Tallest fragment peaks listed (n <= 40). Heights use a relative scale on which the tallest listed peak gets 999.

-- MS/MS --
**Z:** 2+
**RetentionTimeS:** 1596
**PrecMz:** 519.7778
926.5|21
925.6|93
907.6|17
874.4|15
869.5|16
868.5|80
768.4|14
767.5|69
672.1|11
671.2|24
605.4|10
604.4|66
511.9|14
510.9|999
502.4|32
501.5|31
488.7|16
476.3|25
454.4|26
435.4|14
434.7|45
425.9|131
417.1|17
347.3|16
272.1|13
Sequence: IGTYQESIK
Probability: 99%
PTMs: none; Precursor mass error: +1.7 ppm; Intensity explained: 89%; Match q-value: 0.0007; Source protein: Basic membrane protein A (SAMN02745229_00491, A0A1M5T516); Position in protein: 414-422; Organism: Butyrivibrio fibrisolvens; Neutral mass: 1037.541 Da; Order not fixed by the main ion series: S7-K9
Fragment ions: 347.3 -> y3 | 425.9 -> y7-H2O++ | 434.7 -> y7++ | 454.4 -> y8-H2O++ | 476.3 -> y4 | 510.9 -> prec-H2O++ | 604.4 -> y5 | 605.4 -> y5 M+1 | 767.5 -> y6 | 768.4 -> y6 M+1 | 868.5 -> y7 | 869.5 -> y7 M+1 | 925.6 -> y8 | 926.5 -> y8 M+1

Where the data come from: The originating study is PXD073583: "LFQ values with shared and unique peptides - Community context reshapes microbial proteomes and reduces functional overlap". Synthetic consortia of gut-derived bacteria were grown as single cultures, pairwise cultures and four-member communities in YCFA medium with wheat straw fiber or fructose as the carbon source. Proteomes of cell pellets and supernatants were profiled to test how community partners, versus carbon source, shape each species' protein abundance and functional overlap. Conditions of this sample: medium: YCFA medium. The peptides come from proteins digested with trypsin. Precursor fragmentation: CID. MS2 resolution: low (0.5 m/z tolerance).